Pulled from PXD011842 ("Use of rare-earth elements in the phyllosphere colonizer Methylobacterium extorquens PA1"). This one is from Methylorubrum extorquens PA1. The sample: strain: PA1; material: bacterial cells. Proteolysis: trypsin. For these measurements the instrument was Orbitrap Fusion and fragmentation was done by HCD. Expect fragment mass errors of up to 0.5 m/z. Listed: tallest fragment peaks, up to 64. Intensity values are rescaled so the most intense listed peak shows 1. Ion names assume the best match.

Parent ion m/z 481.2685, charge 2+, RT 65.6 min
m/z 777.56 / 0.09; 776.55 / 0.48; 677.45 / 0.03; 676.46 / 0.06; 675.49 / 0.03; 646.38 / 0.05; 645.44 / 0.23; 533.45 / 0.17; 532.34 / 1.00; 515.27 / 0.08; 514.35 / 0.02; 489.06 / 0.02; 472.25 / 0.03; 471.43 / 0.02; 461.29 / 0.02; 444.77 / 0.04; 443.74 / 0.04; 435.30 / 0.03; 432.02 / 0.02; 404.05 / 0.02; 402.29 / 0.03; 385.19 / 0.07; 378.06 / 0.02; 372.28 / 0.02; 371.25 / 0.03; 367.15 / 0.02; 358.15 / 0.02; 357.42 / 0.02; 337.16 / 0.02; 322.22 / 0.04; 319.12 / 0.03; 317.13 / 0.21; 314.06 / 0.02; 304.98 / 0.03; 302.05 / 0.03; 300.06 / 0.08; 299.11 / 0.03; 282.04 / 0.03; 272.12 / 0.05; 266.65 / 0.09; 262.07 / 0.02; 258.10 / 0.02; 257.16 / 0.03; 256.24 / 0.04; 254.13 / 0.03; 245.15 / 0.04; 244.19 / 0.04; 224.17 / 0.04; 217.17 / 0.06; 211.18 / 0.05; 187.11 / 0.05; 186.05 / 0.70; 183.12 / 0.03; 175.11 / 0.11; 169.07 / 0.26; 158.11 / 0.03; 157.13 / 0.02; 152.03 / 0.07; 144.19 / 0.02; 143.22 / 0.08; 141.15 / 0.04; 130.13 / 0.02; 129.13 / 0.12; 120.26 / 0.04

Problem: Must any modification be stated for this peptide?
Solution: No, nothing to report.

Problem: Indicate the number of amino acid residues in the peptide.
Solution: 8 residues long.

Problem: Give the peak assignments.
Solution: [(157.13, "y1-H2O"), (169.07, "b2-NH3"), (175.11, "y1"), (186.05, "b2"), (266.65, "y4 2+"), (299.11, "b3-H2O"), (300.06, "b3-NH3"), (317.13, "b3"), (322.22, "y2"), (435.30, "y3"), (515.27, "y4-NH3"), (532.34, "y4"), (533.45, "y4 isotope"), (645.44, "y5"), (646.38, "y5 isotope"), (776.55, "y6"), (777.56, "y6 isotope")]

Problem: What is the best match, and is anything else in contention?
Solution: GQMLPLFR
ID confidence: 99%
Competing matches: none in contention

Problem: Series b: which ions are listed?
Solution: b2 and b3.

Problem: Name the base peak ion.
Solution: m/z: 532.34 | Ion: y4 | Description: the last 4 residues (PLFR), charge 1+